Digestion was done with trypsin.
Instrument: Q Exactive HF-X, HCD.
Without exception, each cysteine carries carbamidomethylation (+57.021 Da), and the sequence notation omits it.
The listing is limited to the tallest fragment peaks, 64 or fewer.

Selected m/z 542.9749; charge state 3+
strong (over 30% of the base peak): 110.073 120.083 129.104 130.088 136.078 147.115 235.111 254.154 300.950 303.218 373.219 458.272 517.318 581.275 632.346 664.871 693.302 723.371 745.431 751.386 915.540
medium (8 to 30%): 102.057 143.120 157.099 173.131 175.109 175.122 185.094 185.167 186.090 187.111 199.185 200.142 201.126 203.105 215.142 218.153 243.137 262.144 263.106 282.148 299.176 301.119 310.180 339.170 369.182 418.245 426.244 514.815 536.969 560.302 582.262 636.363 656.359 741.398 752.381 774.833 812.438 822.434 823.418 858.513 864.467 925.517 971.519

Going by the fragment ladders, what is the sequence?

From precursor m/z 542.9749 and charge 3+, the neutral mass comes to 1625.903 Da.

Stepping through the y ions from the C-terminus, beginning from water plus a proton (19.018):
y1 175.122: +156.104 = R
y2 303.218: +128.096 = K
y3 418.245: +115.027 = D
y4 517.318: +99.073 = V
y5 632.346: +115.028 = D
y6 745.431: +113.085 = L/I
y7 858.513: +113.082 = L/I
y8 915.540: +57.027 = G
What is left from the last y ion to MH+: 711.37 = residues left unassigned

b ladder, read from the N-terminal end, beginning with a proton (1.007):
b2 186.090: +185.083 = maybe A + N, or G + Q; order not shown
b3 299.176: +113.086 = L/I

Given the precursor mass, the b ion at 299.176 and the y ion at 915.540 break bonds that are 413.20 apart: residues left unassigned

Sequence with mass gaps: (185.083 Da)L(413.20 Da)GLLDVDKR. Mass does not tell L from I, so L stands for either.

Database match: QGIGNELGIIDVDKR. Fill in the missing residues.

185.083 Da is QG, whose residues add up to 185.080.
413.20 Da is GNEL, whose residues add up to 413.191.
Peptide mass: 1625.874 Da (calculated).

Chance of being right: 0.99
Fragment ions:
| m/z | ion |
|---|---|
| 102.057 | imm. E |
| 175.122 | y1 |
| 186.090 | b2 |
| 215.142 | EL-CO internal |
| 243.137 | EL internal |
| 282.148 | b3-NH3 |
| 299.176 | b3 |
| 301.119 | GNE internal |
| 303.218 | y2 |
| 339.170 | b4-NH3 |
| 373.219 | y6++ |
| 418.245 | y3 |
| 458.272 | y8++ |
| 514.815 | y9++ |
| 517.318 | y4 |
| 536.969 | parent-H2O+++ |
| 581.275 | b6-H2O |
| 582.262 | b6-NH3 |
| 632.346 | y5 |
| 636.363 | y11++ |
| 656.359 | y12-NH3++ |
| 664.871 | y12++ |
| 745.431 | y6 |
| 751.386 | b8-H2O |
| 858.513 | y7 |
| 864.467 | b9-H2O |
| 915.540 | y8 |